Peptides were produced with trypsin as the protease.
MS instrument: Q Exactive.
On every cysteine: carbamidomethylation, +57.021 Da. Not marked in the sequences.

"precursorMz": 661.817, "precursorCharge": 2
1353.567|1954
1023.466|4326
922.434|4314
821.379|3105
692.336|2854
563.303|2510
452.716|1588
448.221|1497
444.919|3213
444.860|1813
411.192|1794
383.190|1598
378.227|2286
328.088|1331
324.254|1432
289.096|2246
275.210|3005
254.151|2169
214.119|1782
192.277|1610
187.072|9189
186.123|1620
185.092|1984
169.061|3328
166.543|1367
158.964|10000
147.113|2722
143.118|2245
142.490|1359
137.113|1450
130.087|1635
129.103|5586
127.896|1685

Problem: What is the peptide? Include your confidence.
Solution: EGLTTEECQKK (prob. 99%)

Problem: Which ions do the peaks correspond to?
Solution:
129.103 y1-H2O+
130.087 y1-NH3+
147.113 y1+
169.061 b2-H2O+
187.072 b2+
275.210 y2+
289.096 internal-CQ
383.190 b4-H2O+
411.192 y6++
452.716 y7-H2O++
563.303 y4+
692.336 y5+
821.379 y6+
922.434 y7+
1023.466 y8+